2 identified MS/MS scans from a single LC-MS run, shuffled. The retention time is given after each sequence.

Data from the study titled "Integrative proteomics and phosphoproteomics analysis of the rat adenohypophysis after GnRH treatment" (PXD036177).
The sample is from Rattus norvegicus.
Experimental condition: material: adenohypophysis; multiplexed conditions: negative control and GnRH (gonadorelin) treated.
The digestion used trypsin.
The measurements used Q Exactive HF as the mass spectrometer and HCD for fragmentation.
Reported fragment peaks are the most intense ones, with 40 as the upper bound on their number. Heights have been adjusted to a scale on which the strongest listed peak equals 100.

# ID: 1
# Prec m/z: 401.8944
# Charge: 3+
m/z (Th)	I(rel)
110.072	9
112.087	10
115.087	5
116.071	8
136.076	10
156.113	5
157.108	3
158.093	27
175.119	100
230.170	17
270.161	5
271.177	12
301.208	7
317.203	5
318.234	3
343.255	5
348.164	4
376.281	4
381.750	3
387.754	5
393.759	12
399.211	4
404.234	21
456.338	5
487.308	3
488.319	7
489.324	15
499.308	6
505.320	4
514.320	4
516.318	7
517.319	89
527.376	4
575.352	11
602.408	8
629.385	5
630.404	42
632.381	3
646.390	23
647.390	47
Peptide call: (tmt)-IIAYDHSR [high, 90%]; or (tmt)-ILAYDHSR [very low, 5%]
Annotation under the best match:
imm(H) 110.072
imm(R-17) 112.087
imm(Y) 136.076
y1-18 157.108
y1-17 158.093
y1 175.119
cleaved tag 230.170
b1 343.255
y3 399.211
b2 456.338
b3 527.376
tR = 21.3 min

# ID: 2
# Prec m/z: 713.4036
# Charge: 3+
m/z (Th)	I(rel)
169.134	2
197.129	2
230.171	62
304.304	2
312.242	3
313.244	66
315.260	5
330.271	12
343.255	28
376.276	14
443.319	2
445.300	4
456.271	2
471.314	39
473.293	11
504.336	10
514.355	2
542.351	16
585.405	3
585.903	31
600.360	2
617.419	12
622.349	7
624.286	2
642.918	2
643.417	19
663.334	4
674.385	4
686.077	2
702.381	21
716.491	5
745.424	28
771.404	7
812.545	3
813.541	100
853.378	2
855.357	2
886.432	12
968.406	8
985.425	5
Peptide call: (tmt)-LQAC(cam)C(triox)DK(tmt)PVLQK(tmt) [high, 90%]
Annotation:
int PV-28 169.134
int PV 197.129
cleaved tag 230.171
a1 315.260
b1 343.255
y1 376.276
a2 443.319
int DK(tmt)-28 445.300
b2 471.314
int DK(tmt) 473.293
y2 504.336
a3 514.355
b3 542.351
y6^2+ 585.903
y3 617.419
int C(triox)DK(tmt) 624.286
y7^2+ 643.417
b7^2+ 663.334
a4 674.385
b4 702.381
y4 716.491
y5 813.541
b5 853.378
b6 968.406
tR = 37.2 min